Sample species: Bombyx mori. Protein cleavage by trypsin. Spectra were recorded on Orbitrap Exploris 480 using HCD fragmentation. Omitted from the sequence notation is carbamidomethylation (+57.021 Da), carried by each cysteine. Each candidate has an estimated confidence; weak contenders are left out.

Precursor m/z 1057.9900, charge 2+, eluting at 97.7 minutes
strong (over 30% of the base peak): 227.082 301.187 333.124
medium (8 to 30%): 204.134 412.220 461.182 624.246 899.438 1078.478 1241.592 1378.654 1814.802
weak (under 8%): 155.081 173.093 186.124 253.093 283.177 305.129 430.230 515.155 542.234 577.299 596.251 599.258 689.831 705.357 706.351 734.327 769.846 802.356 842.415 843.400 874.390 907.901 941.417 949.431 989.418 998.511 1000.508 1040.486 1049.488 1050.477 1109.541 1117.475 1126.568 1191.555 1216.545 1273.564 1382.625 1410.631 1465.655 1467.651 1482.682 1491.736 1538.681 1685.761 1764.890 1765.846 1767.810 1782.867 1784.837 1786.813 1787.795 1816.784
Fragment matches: none made
Ranked matches: none found
Measured neutral mass: 2113.965 Da